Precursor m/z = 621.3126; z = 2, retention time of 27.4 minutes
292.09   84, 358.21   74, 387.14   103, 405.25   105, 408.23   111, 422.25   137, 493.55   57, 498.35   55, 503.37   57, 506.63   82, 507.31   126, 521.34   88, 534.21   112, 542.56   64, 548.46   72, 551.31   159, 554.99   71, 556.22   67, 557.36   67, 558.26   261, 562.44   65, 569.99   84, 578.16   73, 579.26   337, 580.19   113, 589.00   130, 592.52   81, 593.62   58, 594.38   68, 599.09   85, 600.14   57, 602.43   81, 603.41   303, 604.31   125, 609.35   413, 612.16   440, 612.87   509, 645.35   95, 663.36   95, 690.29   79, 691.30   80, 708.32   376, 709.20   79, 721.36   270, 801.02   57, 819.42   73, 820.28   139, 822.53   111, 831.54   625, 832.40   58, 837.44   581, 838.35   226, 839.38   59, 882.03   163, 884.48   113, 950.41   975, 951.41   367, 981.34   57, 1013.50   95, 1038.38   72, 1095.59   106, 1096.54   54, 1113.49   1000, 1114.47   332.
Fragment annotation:
1113.49: y10
950.41: y9
837.44: y8
612.16: precursor-H2O^2+
708.32: y7
951.41: y9 iso1
579.26: y6
1114.47: y10 iso1
838.35: y8 iso1
820.28: y8-NH3
580.19: y6 iso1
534.21: b4
408.23: y4
405.25: b3
387.14: b3-H2O
663.36: b5
645.35: b5-H2O
292.09: b2
691.30: y7-NH3
690.29: y7-H2O
709.20: y7 iso1
819.42: y8-H2O
1038.38: b9
981.34: b8
Rank 1: KYIEEGNFGGK (firm, 99%)
Chemical formula: C56H84N14O18
Precursor error: +1.5 ppm
Bonds covered: 8 of 10
Precursor neutral mass: 1240.611 Da
Order not fixed by the main ion series: G6-N7, G10-K11

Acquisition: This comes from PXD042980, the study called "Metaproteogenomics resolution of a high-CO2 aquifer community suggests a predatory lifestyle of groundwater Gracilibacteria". Sample details: organism: groundwater microbial community; material: filtered groundwater biomass; setting: high-CO2 cold-water geyser groundwater; extract: SDS protein extract, in-gel tryptic digest. Protein cleavage by trypsin. The mass spectrometer used was LTQ Orbitrap Elite, with CID as the fragmentation method. Fragment tolerance: 0.5 m/z.